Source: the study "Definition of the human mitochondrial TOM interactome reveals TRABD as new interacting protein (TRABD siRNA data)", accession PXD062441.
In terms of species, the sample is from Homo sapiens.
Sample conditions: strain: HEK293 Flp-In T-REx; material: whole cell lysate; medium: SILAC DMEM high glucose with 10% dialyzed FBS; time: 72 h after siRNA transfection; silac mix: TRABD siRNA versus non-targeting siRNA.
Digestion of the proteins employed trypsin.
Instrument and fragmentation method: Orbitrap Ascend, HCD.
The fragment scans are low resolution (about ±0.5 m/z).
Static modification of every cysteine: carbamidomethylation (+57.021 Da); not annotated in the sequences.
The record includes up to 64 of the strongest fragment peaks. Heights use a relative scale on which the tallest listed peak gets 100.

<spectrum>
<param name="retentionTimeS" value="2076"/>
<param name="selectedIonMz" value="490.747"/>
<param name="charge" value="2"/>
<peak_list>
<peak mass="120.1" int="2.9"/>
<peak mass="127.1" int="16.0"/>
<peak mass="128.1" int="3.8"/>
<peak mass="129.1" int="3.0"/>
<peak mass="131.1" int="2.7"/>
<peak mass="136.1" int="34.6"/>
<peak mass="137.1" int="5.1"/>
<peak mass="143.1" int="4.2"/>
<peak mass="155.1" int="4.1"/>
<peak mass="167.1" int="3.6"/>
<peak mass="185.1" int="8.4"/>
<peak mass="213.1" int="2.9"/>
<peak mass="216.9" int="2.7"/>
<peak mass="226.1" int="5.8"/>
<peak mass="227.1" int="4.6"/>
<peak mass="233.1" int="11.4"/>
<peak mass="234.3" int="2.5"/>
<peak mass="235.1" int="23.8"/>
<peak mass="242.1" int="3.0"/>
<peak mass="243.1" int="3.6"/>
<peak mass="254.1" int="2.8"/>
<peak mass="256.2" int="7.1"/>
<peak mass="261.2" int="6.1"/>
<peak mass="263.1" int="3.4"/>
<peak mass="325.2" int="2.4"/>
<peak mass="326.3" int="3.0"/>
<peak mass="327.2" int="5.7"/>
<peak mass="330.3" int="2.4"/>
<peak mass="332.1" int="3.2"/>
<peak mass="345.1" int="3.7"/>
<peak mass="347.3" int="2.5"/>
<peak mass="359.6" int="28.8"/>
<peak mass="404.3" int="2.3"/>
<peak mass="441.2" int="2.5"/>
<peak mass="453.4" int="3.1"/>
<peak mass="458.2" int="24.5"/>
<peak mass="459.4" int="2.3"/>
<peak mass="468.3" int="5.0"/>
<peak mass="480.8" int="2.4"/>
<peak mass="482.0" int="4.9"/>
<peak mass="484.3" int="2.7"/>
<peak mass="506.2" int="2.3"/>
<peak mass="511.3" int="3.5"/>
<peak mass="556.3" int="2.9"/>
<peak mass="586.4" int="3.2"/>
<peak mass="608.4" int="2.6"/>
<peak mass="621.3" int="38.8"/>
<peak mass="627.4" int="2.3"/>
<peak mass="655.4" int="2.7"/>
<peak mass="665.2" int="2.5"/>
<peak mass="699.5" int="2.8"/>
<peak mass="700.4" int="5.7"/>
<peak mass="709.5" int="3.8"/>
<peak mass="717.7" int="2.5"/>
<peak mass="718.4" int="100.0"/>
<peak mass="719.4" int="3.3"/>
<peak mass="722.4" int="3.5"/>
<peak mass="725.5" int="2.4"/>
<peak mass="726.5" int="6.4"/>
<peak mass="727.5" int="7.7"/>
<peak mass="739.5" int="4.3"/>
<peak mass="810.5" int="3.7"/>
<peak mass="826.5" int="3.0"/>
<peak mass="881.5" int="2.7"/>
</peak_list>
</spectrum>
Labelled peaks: y1 (185.1), y2 (345.1), y3 (458.2), y4 (621.3), y5 (718.4), y5²⁺ (359.6), y6 (881.5), b2 (263.1), y2-H2O (327.2), a2 (235.1), a3 (332.1), imm. Y (136.1), y3 M+1 (459.4), y5 M+1 (719.4)
Best candidate: VYPYLCR(+10) (almost certain, 99%)
Elemental formula: C39[13C]6H67N7[15N]4O11S | Monoisotopic mass: 979.4825 Da | Matched intensity: 59% | Bond coverage: 6 of 6 | From protein: DNA replication licensing factor MCM6 (MCM6, Q14566) | Organism: Homo sapiens | Neutral mass: 979.479 Da